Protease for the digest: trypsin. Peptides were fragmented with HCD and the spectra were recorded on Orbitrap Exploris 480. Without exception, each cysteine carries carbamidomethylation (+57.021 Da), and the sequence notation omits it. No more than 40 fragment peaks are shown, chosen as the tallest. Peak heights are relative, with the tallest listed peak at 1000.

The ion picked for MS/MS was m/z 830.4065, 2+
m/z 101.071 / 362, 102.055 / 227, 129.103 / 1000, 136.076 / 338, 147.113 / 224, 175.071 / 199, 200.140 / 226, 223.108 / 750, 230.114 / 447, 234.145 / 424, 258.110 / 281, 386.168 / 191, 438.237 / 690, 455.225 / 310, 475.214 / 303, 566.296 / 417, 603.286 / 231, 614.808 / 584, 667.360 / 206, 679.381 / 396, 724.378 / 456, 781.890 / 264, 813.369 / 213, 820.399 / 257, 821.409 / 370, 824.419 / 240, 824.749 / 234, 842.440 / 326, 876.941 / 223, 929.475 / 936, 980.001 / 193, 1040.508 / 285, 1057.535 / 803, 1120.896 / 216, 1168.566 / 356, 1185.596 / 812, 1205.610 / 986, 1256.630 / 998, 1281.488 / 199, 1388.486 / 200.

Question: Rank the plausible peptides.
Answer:
1) SSTQAQQSYLQGFSK (prob. 0.99)

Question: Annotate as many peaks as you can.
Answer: 101.07 [Q immonium], 129.10 [y1-H2O+], 136.08 [Y immonium], 147.11 [y1+], 175.07 [b2+], 230.11 [int. TQ], 234.15 [y2+], 258.11 [b3-H2O+], 386.17 [b4-H2O+], 438.24 [y4+], 475.21 [b5+], 566.30 [y5+], 679.38 [y6+], 821.41 [p-H2O++], 842.44 [y7+], 929.48 [y8+], 1040.51 [y9-NH3+], 1057.54 [y9+], 1168.57 [y10-NH3+], 1185.60 [y10+], 1256.63 [y11+]

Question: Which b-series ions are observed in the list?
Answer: b2 and b5.

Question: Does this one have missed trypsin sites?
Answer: None.

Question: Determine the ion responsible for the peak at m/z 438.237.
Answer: m/z 438.237 is y4+: the last 4 residues (GFSK), charge 1+.